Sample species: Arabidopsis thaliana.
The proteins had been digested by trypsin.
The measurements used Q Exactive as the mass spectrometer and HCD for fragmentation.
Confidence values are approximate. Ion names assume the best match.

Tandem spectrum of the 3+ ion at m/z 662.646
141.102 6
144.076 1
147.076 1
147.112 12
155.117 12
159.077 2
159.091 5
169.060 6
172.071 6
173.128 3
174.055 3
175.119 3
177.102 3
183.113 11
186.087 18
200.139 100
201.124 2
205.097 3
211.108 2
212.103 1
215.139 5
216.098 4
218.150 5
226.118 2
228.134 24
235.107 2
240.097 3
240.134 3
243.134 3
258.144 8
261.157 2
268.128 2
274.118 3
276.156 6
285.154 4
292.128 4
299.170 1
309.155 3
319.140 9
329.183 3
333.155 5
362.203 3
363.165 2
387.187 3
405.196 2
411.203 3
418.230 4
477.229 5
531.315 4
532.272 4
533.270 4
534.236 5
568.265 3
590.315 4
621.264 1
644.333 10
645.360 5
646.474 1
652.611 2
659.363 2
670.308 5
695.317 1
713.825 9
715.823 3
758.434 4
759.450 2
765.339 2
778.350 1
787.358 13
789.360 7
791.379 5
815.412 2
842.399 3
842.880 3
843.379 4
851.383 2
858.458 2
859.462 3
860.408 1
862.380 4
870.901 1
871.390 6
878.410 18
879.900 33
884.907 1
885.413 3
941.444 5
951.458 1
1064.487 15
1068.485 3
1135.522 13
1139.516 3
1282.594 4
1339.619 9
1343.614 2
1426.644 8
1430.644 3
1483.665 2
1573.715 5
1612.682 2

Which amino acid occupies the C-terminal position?
K = lysine.

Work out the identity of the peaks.
y1 +K 147.112, y2 +E 276.156, y3 +E 405.196, y4 +E 534.236, y6 +EK 791.379, y7 +S 878.410, y8 +W 1064.487, y9 +A 1135.522, y9²⁺ 568.265, y10 +F 1282.594, y11 +G 1339.619, y11²⁺ 670.308, y12 +S 1426.644, y12²⁺ 713.825, y13 +F 1573.715, y13²⁺ 787.358, y14²⁺ +Q 851.383, y15²⁺ +G 879.900, b2 +NI 228.134, b3 +G 285.154, y2-H2O 258.144, y3-H2O 387.187, y13-H2O²⁺ 778.350, y14-NH3²⁺ 842.880, y15-H2O²⁺ 870.901, y15-NH3²⁺ 871.390, b2-NH3 211.108, b3-NH3 268.128, a2 200.139, int. GF-CO 177.102, int. GQ 186.087, int. GF 205.097, int. FS 235.107, int. WS 274.118, int. FSG 292.128, int. IGQ 299.170, int. GQF 333.155, int. QFS 363.165, imm. W 159.091, y14-NH3²⁺ isotope 843.379

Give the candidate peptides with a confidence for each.
NIGQFSGFAWSEKEEEK
Assignment confidence: secure, 99%

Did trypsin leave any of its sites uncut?
1: after K13.

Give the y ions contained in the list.
y1, y2, y3, y4, y6, y7, y8, y9, y10, y11, y12, y13, y14 and y15.